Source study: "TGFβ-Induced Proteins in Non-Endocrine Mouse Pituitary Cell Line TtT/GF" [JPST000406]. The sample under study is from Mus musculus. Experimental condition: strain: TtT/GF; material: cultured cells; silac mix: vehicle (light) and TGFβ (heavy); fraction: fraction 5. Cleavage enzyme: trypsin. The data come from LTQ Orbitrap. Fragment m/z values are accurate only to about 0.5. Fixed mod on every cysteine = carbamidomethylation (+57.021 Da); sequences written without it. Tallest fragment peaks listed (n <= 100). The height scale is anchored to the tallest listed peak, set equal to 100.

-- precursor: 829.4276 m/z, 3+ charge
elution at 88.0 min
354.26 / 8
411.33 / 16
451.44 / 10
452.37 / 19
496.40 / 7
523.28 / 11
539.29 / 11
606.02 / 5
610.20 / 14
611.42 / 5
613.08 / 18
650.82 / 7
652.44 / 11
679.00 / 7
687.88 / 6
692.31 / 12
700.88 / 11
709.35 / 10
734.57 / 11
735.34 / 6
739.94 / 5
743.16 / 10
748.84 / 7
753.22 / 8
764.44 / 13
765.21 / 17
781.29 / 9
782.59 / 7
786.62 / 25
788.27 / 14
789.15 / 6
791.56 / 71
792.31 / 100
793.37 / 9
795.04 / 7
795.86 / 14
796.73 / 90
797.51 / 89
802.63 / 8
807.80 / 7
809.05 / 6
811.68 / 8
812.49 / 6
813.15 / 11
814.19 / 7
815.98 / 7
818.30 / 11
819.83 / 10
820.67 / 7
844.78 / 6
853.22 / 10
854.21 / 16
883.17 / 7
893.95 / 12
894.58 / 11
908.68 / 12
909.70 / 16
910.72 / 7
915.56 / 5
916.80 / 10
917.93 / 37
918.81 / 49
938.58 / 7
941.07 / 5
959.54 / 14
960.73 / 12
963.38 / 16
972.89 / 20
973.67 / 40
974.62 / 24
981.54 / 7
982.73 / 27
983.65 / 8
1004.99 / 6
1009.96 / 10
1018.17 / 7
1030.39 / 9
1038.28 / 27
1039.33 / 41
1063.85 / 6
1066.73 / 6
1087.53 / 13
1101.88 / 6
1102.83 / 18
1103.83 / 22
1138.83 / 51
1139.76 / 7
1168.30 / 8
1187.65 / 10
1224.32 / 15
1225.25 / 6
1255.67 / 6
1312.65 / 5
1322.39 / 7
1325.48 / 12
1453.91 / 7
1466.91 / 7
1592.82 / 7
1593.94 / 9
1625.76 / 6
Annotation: 452.37 = y4, 523.28 = y5, 959.54 = y8, 1087.53 = y9, 1592.82 = y14, 917.93 = y16 2+, 1138.83 = y20 2+, 411.33 = b4, 652.44 = b6, 894.58 = b8, 700.88 = b13 2+, 982.73 = b17 2+, 1018.17 = b18 2+, 1066.73 = b19 2+, 764.44 = b7-NH3 or b14 2+, 796.73 = y14 2+ or y7
Putative peptide: LPAELQELPGLTHQYWSAPSDK[Label:13C(6)] [99%]
PTMs: a heavy SILAC label on K22; Formula: C107[13C]6H170N28O35; Calculated monoisotopic mass: 2485.2585 Da; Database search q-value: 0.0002; Protein's organism: Mus musculus; Precursor neutral mass: 2485.261 Da